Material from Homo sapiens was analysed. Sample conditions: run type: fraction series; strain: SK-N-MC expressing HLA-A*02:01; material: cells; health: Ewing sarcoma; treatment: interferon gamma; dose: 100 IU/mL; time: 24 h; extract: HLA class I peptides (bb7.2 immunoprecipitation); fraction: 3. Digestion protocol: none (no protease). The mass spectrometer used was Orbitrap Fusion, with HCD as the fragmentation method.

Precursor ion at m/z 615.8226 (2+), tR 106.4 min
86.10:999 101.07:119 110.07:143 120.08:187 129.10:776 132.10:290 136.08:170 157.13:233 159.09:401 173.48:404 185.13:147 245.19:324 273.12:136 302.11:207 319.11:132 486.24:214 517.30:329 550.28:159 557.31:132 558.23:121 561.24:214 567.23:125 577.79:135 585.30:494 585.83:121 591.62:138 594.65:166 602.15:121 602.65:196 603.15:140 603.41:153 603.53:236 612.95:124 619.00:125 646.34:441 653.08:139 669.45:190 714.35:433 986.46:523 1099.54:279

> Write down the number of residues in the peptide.
11 residues long.

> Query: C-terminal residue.
L/I (leucine or isoleucine).

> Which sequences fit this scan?
1. ALWDVESGQLL	confident, 99%

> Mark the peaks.
132.10 y1 +L
245.19 y2 +L
517.30 y5 +SGQ
646.34 y6 +E
185.13 b2 +AL
486.24 b4 +WD
585.30 b5 +V
714.35 b6 +E
986.46 b9 +SGQ
1099.54 b10 +L
157.13 a2
557.31 a5
273.12 internal SGQ
302.11 internal WD
86.10 immonium L/I
101.07 immonium Q
159.09 immonium W

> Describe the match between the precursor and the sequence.
The deviation from the calculated m/z of 615.8219 is +1.2 ppm.

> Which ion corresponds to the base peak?
m/z 86.10 is labelled immonium L/I, which refers to the immonium ion of leucine or isoleucine.

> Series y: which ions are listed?
y1, y2, y5 and y6.

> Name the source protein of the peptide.
Guanine nucleotide-binding protein subunit beta-5 (GNB5, O14775), residues 220 to 230.